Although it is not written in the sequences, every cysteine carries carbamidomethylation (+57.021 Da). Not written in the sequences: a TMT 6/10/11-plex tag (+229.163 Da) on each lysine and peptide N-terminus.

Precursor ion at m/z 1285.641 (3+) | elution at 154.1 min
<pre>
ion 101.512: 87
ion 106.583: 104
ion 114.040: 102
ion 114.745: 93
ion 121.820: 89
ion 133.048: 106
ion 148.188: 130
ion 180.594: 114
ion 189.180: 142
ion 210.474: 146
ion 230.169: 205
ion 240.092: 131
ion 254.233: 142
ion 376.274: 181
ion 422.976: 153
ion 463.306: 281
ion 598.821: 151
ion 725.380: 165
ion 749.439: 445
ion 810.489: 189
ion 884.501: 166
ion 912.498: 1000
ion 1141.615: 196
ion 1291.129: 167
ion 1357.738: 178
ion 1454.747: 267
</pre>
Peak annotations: 376.274 is y1 +K, 463.306 is y2 +S, 810.489 is y5 +SFI, 1141.615 is y8 +TTE, 1454.747 is y11 +PSE, 749.439 is b5, 912.498 is b6 +Y, 884.501 is a6, 230.169 is tag ion
Sequences that fit: {"EPPPVYPDLTEVVSCQWSSPSETTESFISK": "weak"}

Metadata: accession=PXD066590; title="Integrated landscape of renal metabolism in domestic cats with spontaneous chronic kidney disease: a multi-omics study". The sample analysed here came from Felis catus. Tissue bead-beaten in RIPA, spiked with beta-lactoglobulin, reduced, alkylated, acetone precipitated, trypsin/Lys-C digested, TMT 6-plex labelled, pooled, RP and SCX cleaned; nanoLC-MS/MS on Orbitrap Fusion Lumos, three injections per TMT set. Recorded for this sample: material: kidney cortex. The proteins were cleaved with trypsin. Mass spectrometer used: Orbitrap Fusion Lumos.